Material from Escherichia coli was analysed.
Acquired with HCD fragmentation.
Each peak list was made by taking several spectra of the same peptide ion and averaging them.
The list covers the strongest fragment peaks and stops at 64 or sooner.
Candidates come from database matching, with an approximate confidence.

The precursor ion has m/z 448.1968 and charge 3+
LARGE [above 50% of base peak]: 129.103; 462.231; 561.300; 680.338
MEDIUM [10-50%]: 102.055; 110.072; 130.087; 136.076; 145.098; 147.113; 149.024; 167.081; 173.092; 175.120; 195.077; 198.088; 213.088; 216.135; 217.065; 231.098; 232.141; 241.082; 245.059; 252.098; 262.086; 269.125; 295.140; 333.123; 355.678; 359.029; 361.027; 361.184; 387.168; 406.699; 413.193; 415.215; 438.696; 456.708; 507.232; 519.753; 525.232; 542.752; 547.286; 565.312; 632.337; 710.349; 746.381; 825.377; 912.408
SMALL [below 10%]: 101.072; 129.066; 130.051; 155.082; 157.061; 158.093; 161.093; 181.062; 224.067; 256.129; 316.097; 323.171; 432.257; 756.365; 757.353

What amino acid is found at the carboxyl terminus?
K, that is, lysine.

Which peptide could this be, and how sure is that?
EEATSDYDREK (prob. 99%)

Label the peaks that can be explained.
129.103 y1-H2O | 456.708 y7++ | 147.113 y1 | 507.232 y8++ | 136.076 imm(Y) | 241.082 b2-H2O | 912.408 y7 | 710.349 y5 | 102.055 a1 | 130.087 y1-NH3 | 355.678 y5++ | 825.377 y6 | 542.752 y9++ | 231.098 a2 | 547.286 y4 | 413.193 y6++ | 432.257 y3

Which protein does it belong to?
Chaperonin GroEL (groEL, P0A6F5), residues 354 to 364.

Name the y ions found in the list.
y1, y3, y4, y5, y6, y7, y8 and y9.

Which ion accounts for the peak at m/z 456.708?
The peak at m/z 456.708 belongs to y7++, i.e. the last 7 residues (SDYDREK), charge 2+.